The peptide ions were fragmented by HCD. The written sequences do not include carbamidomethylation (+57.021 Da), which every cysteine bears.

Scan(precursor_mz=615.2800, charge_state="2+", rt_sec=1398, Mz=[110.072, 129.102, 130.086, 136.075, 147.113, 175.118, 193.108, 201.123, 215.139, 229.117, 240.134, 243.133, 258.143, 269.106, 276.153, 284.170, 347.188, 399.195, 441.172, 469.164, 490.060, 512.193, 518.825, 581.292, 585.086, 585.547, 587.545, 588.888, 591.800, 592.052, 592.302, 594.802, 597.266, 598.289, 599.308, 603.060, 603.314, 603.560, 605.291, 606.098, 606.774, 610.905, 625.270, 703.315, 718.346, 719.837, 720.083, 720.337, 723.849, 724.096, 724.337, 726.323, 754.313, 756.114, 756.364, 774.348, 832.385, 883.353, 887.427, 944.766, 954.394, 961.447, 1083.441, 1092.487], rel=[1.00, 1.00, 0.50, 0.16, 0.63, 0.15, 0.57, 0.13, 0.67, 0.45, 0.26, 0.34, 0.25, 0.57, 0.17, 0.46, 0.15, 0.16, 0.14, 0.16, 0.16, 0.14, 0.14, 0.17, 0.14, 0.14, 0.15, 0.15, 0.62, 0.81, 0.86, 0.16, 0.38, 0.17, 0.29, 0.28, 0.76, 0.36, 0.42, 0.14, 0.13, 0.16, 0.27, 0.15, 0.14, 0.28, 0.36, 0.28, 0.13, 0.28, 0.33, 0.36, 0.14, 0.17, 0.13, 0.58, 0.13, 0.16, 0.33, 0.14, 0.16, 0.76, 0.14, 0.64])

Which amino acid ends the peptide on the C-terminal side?
Lysine (K).

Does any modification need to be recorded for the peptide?
Yes, the following: deamidation on Q9.

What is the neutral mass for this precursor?
Computed: 1228.545 Da. Method: (m/z − 1.00728) × 2.

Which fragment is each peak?
147.11 (y1 +K), 276.15 (y2 +Q(deam)), 347.19 (y3 +A), 961.45 (y8), 1092.49 (y9 +M), 269.11 (b2 +HM), 512.19 (b4 +DQ), 625.27 (b5 +L), 754.31 (b6 +E), 883.35 (b7 +E), 954.39 (b8 +A), 1083.44 (b9 +Q(deam)), 129.10 (y1-18), 130.09 (y1-17), 258.14 (y2-18), 726.32 (a6), 606.77 (precursor-17^2+), 110.07 (imm. H)

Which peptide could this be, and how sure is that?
{"HMDQLEEAQ(deam)K": "99%"}

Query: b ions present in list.
b2, b4, b5, b6, b7, b8 and b9.